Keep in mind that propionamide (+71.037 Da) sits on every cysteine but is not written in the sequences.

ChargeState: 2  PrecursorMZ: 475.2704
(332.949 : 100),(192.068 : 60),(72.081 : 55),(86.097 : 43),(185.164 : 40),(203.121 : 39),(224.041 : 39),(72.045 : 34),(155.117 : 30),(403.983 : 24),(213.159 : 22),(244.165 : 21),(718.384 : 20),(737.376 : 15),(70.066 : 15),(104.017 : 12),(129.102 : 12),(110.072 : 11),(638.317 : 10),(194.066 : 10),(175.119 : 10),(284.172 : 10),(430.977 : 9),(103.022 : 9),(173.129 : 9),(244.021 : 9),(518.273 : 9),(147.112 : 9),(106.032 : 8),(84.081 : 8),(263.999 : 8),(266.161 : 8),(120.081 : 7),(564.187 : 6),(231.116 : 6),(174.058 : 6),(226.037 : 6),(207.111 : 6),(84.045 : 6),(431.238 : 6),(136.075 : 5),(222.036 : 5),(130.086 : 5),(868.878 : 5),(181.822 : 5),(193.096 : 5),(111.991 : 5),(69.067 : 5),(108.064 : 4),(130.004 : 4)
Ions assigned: 147.112 [y1+] | 244.165 [y2+] | 638.317 [y6+] | 737.376 [y7+] | 213.159 [b2+] | 129.102 [y1-H2O+] | 130.086 [y1-NH3+] | 185.164 [a2+] | 70.066 [imm P] | 72.081 [imm V] | 84.081 [imm K-NH3] | 86.097 [imm L/I] | 136.075 [imm Y]
Interpretation: VLVSYGSPK
Probability correct: 95%
Other possibilities: none
Modifications: none
Formula: C44H72N10O13
Theoretical neutral mass: 948.5280 Da
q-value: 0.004
Source protein: A kinase anchor protein 11 (Akap11, E9Q777)
Protein positions: 238-246

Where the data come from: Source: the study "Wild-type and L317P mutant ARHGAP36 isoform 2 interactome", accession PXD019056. The sample was taken from Mus musculus. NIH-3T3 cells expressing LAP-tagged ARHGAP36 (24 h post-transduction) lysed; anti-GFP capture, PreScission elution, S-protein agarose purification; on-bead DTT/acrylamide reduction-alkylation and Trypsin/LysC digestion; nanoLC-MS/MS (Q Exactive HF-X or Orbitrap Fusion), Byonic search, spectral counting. Sample details: strain: NIH-3T3; material: fibroblast cells; treatment: retroviral transduction of ARHGAP36-LAP; time: 24 hours after transduction; medium: DMEM with 10% calf serum; extract: LAP tandem affinity purification (anti-GFP and S-protein beads), on-bead digest. Digestion enzyme: trypsin.